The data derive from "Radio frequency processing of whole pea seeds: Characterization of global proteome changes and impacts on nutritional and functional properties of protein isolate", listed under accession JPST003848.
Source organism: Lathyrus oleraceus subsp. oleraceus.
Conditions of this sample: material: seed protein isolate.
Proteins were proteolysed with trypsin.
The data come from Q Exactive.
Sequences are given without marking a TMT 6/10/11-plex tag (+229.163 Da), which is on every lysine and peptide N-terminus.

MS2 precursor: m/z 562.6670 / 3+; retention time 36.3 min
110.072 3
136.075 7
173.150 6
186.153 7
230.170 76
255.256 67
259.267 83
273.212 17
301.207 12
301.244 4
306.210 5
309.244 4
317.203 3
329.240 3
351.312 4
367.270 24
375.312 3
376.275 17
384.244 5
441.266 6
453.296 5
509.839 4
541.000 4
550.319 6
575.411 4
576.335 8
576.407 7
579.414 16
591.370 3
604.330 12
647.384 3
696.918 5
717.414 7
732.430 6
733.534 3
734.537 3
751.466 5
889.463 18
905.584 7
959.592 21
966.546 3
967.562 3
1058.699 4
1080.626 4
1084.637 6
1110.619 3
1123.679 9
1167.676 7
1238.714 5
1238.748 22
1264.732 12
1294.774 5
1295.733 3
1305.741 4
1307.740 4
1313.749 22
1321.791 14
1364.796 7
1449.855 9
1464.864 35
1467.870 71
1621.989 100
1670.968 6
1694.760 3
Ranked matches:
#1 AM(+15.99)GYLGDKK, probable, 90%
Modifications: oxidation on M2
Monoisotopic mass: 1684.9791 Da
Error: +0.1 ppm
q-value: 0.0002
Protein: Late embryogenesis abundant protein ECP63-like domain-containing protein (KIW84_062107, A0A9D5A5D8)
Protein positions: 244-252
Species: Pisum sativum
Precursor neutral mass: 1684.979 Da
Marked peaks:
110.072 3 unknown
136.075 7 imm. Y
173.150 6 unknown
186.153 7 unknown
230.170 76 tag ion
255.256 67 unknown
259.267 83 unknown
273.212 17 a1
301.207 12 b1
301.244 4 unknown
306.210 5 unknown
309.244 4 unknown
317.203 3 unknown
329.240 3 unknown
351.312 4 unknown
367.270 24 y2^2
375.312 3 unknown
376.275 17 y1
384.244 5 b2-CH4SO
441.266 6 b3-CH4SO
453.296 5 y4^2
509.839 4 y5^2
541.000 4 unknown
550.319 6 unknown
575.411 4 unknown
576.335 8 unknown
576.407 7 unknown
579.414 16 unknown
591.370 3 y6^2
604.330 12 b4-CH4SO
647.384 3 unknown
696.918 5 unknown
717.414 7 b5-CH4SO
732.430 6 unknown
733.534 3 y2
734.537 3 unknown
751.466 5 unknown
889.463 18 b7-CH4SO
905.584 7 y4
959.592 21 unknown
966.546 3 unknown
967.562 3 unknown
1058.699 4 unknown
1080.626 4 unknown
1084.637 6 unknown
1110.619 3 unknown
1123.679 9 unknown
1167.676 7 unknown
1238.714 5 unknown
1238.748 22 y7
1264.732 12 unknown
1294.774 5 unknown
1295.733 3 unknown
1305.741 4 unknown
1307.740 4 unknown
1313.749 22 unknown
1321.791 14 y8-CH4SO
1364.796 7 unknown
1449.855 9 unknown
1464.864 35 unknown
1467.870 71 unknown
1621.989 100 unknown
1670.968 6 unknown
1694.760 3 unknown